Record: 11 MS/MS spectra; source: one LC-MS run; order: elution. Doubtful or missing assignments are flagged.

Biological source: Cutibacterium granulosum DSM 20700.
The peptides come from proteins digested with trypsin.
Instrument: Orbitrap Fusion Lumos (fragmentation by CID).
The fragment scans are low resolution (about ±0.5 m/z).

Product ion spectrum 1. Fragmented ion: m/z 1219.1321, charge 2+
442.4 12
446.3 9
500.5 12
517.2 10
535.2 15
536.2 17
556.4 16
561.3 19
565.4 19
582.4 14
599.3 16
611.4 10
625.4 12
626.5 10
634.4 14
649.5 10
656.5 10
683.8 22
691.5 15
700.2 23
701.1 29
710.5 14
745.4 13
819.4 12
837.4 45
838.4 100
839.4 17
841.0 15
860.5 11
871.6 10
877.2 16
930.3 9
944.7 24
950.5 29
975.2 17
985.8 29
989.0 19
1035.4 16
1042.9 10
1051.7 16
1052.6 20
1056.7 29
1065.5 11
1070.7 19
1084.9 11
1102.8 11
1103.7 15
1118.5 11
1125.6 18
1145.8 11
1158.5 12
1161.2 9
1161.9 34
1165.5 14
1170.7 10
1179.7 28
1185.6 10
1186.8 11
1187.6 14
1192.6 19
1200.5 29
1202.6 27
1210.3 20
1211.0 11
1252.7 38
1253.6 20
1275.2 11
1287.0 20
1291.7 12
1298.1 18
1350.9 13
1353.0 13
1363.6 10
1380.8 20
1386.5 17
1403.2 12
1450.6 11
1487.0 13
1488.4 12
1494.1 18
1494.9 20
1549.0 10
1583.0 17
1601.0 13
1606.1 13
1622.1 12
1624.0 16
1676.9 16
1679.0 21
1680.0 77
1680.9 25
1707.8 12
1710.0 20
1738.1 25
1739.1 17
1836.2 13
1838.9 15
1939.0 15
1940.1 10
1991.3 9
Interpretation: VVGATAGSDGKLESITLHTTGHER selected as M+1 - almost certain, 99%
Bonds covered: 10 of 23
Explained peaks:
599.3	y5
837.4	y7
950.5	y8
1051.7	y9
1380.8	y12
1622.1	y14
1679.0	y15
556.4	b7
1056.7	b12
1185.6	b13
1939.0	b20
582.4	y5-NH3
819.4	y7-H2O
625.4	b8-H2O
1583.0	b17-NH3
1940.1	b20 isotope

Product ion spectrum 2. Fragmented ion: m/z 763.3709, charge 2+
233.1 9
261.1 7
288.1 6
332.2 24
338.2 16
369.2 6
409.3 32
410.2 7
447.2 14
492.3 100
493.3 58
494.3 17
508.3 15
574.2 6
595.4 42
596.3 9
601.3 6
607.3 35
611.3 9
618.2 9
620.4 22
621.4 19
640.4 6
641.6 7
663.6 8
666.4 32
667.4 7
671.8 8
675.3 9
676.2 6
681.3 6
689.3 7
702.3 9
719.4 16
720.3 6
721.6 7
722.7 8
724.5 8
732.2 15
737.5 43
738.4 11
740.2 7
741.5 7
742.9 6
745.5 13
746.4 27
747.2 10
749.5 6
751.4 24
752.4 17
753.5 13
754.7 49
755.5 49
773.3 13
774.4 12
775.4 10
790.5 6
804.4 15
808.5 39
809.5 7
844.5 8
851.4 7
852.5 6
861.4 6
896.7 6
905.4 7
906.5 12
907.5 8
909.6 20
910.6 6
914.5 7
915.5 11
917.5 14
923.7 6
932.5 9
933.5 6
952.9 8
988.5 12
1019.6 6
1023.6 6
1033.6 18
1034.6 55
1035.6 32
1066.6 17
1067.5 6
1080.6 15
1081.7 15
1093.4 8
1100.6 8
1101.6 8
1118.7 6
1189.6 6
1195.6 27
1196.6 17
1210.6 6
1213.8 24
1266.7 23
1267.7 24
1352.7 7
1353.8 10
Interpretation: none found

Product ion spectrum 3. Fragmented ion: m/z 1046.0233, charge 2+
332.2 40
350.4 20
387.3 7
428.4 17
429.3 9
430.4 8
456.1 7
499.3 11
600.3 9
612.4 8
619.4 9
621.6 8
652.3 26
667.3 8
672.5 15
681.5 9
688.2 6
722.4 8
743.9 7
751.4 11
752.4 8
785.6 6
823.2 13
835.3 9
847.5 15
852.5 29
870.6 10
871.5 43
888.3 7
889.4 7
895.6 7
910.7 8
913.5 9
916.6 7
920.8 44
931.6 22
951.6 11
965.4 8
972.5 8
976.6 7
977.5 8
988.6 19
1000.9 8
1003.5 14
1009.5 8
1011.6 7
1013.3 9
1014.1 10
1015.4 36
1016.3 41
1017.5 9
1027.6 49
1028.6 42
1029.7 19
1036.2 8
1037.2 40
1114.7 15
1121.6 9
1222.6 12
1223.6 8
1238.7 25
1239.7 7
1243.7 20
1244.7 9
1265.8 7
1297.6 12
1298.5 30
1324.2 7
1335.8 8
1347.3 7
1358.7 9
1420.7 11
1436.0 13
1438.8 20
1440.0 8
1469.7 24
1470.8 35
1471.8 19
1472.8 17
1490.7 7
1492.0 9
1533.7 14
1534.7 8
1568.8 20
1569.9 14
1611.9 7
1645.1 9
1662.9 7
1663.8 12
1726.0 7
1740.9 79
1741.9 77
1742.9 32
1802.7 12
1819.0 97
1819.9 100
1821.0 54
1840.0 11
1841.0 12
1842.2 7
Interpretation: HIVPGDLDEYVTVQHDPR selected as M+1 - almost certain, 99%
Bonds covered: 12 of 17; Species: Cutibacterium granulosum
Explained peaks:
387.3	y3
652.3	y5
751.4	y6
852.5	y7
951.6	y8
1114.7	y9
1243.7	y10
1358.7	y11
1471.8	y12
1740.9	y15
1840.0	y16
920.8	y16++
350.4	b3
619.4	b6
847.5	b8
976.6	b9
1238.7	b11
1438.8	b13
1819.0	b16
1568.8	y13-H2O
332.2	b3-H2O
1121.6	b10-H2O
1420.7	b13-H2O
1239.7	b11 isotope
1244.7	y10 isotope
1440.0	b13 isotope
1472.8	y12 isotope
1569.9	y13-H2O isotope
1741.9	y15 isotope
1819.9	b16 isotope
1841.0	y16 isotope

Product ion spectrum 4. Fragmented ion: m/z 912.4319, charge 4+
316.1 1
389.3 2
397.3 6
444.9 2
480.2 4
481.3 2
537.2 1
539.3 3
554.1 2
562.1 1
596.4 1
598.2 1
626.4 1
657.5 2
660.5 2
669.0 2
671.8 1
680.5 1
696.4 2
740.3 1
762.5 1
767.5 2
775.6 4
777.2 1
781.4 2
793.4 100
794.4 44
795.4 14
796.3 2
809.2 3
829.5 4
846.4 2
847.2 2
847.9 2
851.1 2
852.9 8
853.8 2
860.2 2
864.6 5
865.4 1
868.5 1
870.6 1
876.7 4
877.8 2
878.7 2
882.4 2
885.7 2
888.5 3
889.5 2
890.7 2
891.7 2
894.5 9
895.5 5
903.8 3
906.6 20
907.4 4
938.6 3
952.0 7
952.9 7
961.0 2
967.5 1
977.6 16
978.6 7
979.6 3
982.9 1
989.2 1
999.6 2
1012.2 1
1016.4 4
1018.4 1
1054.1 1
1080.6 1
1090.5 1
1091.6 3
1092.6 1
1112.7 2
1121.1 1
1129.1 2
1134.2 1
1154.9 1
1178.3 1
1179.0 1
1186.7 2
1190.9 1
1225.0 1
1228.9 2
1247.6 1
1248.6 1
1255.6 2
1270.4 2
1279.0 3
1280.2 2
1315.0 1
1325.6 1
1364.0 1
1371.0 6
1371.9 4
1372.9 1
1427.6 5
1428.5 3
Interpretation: TC[+57.0215]VEAM[+15.9949]GATQGHTQSLHTNSLDEAIALPTDFSAR selected as M+1 - more likely than not, 65% / TC[+57.0215]VEAM[+15.9949]GATQGHTQSLHTN[+0.9840]SLDEAIALPTDFSAR - less likely, 15% / TC[+57.0215]VEAM[+15.9949]GATQGHTQ[+0.9840]SLHTNSLDEAIALPTDFSAR - less likely, 10% / TC[+57.0215]VEAM[+15.9949]GATQ[+0.9840]GHTQSLHTNSLDEAIALPTDFSAR - less likely, 5%
The 1 Da shift has two readings: isotope or deamidation.
Species: Cutibacterium granulosum
Explained peaks for the first candidate:
480.2	y4
793.4	y7
397.3	y7++
906.6	y8
977.6	y9
1279.0	b24++
888.5	y8-H2O
481.3	y4 isotope
794.4	y7 isotope
889.5	y8-H2O isotope
907.4	y8 isotope
978.6	y9 isotope

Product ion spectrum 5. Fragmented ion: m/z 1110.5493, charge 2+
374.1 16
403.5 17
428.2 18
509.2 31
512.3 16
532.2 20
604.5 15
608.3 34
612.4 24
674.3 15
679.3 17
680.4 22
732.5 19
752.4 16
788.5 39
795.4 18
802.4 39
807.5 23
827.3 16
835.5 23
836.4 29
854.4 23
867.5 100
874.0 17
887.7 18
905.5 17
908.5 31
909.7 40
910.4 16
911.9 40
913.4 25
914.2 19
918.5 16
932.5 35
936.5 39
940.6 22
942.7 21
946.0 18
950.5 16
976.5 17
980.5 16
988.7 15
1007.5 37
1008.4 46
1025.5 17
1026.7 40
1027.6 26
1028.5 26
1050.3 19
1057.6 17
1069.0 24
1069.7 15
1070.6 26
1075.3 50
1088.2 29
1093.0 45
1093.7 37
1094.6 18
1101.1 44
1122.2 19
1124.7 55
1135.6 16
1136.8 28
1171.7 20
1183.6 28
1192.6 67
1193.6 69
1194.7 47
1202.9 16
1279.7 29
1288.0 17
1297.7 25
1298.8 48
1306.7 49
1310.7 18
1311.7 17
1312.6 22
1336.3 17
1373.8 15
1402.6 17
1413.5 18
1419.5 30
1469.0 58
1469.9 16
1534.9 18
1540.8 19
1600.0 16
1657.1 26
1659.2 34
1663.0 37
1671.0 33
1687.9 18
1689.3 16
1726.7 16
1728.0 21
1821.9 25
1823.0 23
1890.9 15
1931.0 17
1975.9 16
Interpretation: KAEYEEYLGQ[+0.9840]VTQFELDR selected as M+1 - about even, 60% / KAEYEEYLGQVTQFELDR selected as M+2 - less likely, 20% / KAEYEEYLGQVTQ[+0.9840]FELDR selected as M+1 - less likely, 10%
The 1 Da shift has two readings: isotope or deamidation.
Explained peaks for the first candidate:
403.5	y3
532.2	y4
679.3	y5
807.5	y6
908.5	y7
1007.5	y8
1136.8	y9
1193.6	y10
1306.7	y11
1728.0	y14
1890.9	y15
946.0	y15++
913.4	b7
1026.7	b8
1540.8	b13
1687.9	b14
604.5	b5-NH3
732.5	b6-H2O
1101.1	prec-H2O++
914.2	b7 isotope
1027.6	b8 isotope
1194.7	y10 isotope

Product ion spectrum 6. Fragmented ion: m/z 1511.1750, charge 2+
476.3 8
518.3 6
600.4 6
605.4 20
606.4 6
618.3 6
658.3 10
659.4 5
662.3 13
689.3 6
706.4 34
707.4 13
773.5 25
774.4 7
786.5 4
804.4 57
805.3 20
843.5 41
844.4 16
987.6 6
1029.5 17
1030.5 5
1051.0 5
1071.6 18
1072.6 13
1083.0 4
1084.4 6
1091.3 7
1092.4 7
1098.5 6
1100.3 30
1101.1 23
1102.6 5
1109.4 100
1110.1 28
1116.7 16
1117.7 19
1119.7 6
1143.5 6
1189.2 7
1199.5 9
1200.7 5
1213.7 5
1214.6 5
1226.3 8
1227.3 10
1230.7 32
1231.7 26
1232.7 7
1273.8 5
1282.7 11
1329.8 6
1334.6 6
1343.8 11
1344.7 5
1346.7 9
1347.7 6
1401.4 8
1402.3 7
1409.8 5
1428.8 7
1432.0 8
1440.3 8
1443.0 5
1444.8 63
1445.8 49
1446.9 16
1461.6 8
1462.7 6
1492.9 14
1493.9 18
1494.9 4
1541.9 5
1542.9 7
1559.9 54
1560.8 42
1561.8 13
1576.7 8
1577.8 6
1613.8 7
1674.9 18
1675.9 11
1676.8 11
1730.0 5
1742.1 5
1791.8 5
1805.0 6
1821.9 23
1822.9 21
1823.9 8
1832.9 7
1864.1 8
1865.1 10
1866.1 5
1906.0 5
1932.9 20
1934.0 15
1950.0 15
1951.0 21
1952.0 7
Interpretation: AAWEC[+57.0215]ADPGIQFDDTIN[+0.9840]SWHTSANTGR - about even, 45% / AAWEC[+57.0215]ADPGIQFDDTINSWHTSANTGR selected as M+1 - less likely, 25% / AAWEC[+57.0215]ADPGIQ[+0.9840]FDDTINSWHTSANTGR - less likely, 15%
The 1 Da shift has two readings: isotope or deamidation.
Species: Cutibacterium granulosum
Explained peaks for the first candidate:
518.3	y5
605.4	y6
706.4	y7
843.5	y8
1029.5	y9
1116.7	y10
1344.7	y12
1445.8	y13
1560.8	y14
1822.9	y16
1951.0	y17
1109.4	y20++
1282.7	y23++
1440.3	y25++
618.3	b5
689.3	b6
804.4	b7
1071.6	b10
1199.5	b11
1346.7	b12
1461.6	b13
1576.7	b14
1906.0	b17
1098.5	y10-H2O
1213.7	y11-H2O
1214.6	y11-NH3
1428.8	y13-NH3
1542.9	y14-H2O
1805.0	y16-H2O
1932.9	y17-H2O
600.4	b5-H2O
786.5	b7-H2O
1444.8	b13-NH3
606.4	y6 isotope
707.4	y7 isotope
805.3	b7 isotope
844.4	y8 isotope
1030.5	y9 isotope
1072.6	b10 isotope
1200.7	b11 isotope
1347.7	b12 isotope
1446.9	y13 isotope
1462.7	b13 isotope
1561.8	y14 isotope
1577.8	b14 isotope
1823.9	y16 isotope
1952.0	y17 isotope

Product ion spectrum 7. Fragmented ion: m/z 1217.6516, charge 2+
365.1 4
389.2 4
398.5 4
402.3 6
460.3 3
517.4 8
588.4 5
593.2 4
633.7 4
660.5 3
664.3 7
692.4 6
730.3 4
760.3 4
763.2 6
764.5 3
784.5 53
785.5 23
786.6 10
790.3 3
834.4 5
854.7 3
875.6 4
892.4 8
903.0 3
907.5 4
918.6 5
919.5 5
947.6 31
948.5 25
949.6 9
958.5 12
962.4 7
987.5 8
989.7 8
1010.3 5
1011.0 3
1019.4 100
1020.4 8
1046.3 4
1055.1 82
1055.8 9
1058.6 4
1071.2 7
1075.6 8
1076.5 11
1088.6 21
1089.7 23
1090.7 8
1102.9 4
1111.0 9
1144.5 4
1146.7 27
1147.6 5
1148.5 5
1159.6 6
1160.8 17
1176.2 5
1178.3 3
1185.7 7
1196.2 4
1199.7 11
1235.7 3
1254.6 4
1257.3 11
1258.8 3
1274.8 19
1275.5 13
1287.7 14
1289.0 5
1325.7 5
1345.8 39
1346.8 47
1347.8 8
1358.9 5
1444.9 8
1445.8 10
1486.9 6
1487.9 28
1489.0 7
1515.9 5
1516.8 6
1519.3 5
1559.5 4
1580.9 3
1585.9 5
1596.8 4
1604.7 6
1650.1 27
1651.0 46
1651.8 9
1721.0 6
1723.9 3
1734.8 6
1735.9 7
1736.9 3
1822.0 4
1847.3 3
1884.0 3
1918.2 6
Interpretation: VIIAPGYGM[+15.9949]AVAQAQ[+0.9840]YPVADLAAK - highly likely, 85% / none of these - less likely, 15%
Bonds covered: 15 of 23; Species: Cutibacterium granulosum
Explained peaks:
402.3	y4
517.4	y5
588.4	y6
784.5	y8
947.6	y9
1076.5	y10
1275.5	y12
1346.8	y13
1445.8	y14
1516.8	y15
1721.0	y17
1884.0	y18
1019.4	y20++
1055.1	y21++
918.6	b9
989.7	b10
1088.6	b11
1159.6	b12
1287.7	b13
1358.9	b14
1487.9	b15
1651.0	b16
1918.2	b19
1058.6	y10-H2O
785.5	y8 isotope
1347.8	y13 isotope
1489.0	b15 isotope
1651.8	b16 isotope

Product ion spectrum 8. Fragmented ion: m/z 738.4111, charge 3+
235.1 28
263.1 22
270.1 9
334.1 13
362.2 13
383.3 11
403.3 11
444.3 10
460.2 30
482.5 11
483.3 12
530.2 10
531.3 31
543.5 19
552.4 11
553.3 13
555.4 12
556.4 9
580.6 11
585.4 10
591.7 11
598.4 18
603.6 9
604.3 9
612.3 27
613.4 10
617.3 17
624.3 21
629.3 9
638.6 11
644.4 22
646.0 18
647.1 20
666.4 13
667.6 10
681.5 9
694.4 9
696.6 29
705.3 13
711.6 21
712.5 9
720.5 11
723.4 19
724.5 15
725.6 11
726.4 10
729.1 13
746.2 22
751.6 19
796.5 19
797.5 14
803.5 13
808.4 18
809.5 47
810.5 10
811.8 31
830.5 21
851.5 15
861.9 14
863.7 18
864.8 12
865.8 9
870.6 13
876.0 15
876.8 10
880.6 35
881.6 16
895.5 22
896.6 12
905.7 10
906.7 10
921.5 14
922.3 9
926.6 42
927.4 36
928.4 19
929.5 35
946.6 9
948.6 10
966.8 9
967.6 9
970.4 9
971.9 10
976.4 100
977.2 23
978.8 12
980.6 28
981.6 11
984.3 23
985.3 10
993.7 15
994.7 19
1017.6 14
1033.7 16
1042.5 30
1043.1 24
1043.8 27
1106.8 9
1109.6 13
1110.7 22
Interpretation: KGADLLLGPTHEEMFTLLVK selected as M+1 - almost certain, 99%
Bonds covered: 9 of 19; Species: Cutibacterium granulosum
Explained peaks:
720.5	y6
851.5	y7
980.6	y8
1109.6	y9
751.6	y13++
978.8	y17++
1042.5	y19++
598.4	b6
711.6	b7
552.4	b11++
681.5	b13++
984.3	b18++
555.4	y5-H2O or y9++
1033.7	b19++ or y19-H2O++
712.5	b7 isotope
981.6	y8 isotope

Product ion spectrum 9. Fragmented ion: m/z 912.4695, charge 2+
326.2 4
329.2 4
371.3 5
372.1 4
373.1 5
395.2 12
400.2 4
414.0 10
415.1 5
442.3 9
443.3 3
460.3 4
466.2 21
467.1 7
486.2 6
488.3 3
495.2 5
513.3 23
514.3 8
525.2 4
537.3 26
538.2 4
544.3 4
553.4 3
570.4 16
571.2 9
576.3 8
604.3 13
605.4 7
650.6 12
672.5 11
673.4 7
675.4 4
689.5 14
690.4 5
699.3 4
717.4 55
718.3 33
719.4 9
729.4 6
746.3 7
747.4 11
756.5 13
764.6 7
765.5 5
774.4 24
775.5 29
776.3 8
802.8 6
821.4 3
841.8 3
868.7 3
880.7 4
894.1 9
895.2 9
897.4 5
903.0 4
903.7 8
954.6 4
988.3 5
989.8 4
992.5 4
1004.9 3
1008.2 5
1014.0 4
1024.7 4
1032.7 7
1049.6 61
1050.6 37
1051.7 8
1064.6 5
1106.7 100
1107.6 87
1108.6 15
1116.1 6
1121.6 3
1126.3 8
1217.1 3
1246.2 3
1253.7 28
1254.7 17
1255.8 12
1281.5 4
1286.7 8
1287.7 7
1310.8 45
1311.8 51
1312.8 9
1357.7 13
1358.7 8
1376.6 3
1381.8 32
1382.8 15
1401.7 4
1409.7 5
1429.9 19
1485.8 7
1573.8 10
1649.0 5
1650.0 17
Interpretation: AAWIAGFGPTSNLAAGYR selected as M+1 - almost certain, 99%
Bonds covered: 12 of 17
Explained peaks:
395.2	y3
466.2	y4
537.3	y5
764.6	y7
1049.6	y10
1106.7	y11
1253.7	y12
1310.8	y13
1381.8	y14
329.2	b3
442.3	b4
513.3	b5
570.4	b6
717.4	b7
774.4	b8
1286.7	b13
1357.7	b14
1485.8	b16
1649.0	b17
747.4	y7-NH3
699.3	b7-H2O
756.5	b8-H2O
954.6	b10-H2O
689.5	a7
903.0	prec-H2O++
443.3	b4 isotope
467.1	y4 isotope
514.3	b5 isotope
538.2	y5 isotope
718.3	b7 isotope
1050.6	y10 isotope
1107.6	y11 isotope
1254.7	y12 isotope
1287.7	b13 isotope
1358.7	b14 isotope
1382.8	y14 isotope

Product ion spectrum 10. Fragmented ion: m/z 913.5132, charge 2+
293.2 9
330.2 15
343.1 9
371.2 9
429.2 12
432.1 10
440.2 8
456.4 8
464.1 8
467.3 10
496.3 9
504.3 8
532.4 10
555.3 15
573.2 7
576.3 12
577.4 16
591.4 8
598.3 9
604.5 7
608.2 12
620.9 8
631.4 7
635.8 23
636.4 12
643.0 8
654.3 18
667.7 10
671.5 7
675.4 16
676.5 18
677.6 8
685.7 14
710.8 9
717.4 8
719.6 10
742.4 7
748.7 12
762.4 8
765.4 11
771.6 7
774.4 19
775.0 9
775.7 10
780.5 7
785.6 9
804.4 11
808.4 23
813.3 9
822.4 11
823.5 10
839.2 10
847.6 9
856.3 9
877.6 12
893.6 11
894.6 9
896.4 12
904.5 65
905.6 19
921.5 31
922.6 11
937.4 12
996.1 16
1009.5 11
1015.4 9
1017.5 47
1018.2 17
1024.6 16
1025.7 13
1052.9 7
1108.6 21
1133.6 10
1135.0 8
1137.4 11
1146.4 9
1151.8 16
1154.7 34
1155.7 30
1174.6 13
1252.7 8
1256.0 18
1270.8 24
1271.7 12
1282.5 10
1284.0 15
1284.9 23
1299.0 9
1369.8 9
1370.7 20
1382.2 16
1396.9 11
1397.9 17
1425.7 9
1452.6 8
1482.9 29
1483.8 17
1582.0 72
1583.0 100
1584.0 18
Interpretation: SIEVLEHLGYEVLVPK selected as M+1 - almost certain, 99%
Bonds covered: 11 of 15
Explained peaks:
343.1	y3
456.4	y4
555.3	y5
847.6	y7
1017.5	y9
1154.7	y10
1396.9	y12
748.7	y13++
813.3	y14++
330.2	b3
429.2	b4
671.5	b6
808.4	b7
921.5	b8
1270.8	b11
1369.8	b12
1482.9	b13
1582.0	b14
1252.7	b11-H2O
780.5	a7
922.6	b8 isotope
1155.7	y10 isotope
1271.7	b11 isotope
1483.8	b13 isotope

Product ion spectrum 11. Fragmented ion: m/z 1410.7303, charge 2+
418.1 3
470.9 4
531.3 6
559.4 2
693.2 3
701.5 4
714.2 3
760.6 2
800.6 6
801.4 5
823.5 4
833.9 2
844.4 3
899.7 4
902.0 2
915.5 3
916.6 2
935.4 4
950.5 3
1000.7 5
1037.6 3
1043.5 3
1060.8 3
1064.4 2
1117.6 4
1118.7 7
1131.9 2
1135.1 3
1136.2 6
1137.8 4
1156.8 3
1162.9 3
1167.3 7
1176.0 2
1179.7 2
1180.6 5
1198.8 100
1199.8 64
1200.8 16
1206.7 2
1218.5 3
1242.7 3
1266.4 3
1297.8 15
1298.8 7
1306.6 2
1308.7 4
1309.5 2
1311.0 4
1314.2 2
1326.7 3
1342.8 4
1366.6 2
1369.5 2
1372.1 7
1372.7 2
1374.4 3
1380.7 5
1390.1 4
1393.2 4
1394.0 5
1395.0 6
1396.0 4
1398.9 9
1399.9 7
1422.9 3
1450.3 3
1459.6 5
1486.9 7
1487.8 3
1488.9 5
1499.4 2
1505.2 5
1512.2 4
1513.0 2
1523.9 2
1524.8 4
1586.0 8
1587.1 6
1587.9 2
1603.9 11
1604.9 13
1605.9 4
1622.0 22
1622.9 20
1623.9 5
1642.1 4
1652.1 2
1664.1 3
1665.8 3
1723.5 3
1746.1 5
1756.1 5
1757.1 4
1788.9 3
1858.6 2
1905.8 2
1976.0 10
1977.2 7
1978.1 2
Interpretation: AQGETPFLGYDELTVPTTVVGIIADGR selected as M+1 - almost certain, 98%
Bonds covered: 12 of 26; Species: Cutibacterium granulosum
Explained peaks:
531.3	y5
701.5	y7
800.6	y8
899.7	y9
1000.7	y10
1198.8	y12
1297.8	y13
1398.9	y14
1756.1	y17
1976.0	y19
844.4	b8
1179.7	b11
1308.7	b12
1622.0	b15
1603.9	b15-H2O
1604.9	b15-NH3
1199.8	y12 isotope
1298.8	y13 isotope
1399.9	y14 isotope
1605.9	b15-NH3 isotope
1622.9	b15 isotope
1757.1	y17 isotope
1977.2	y19 isotope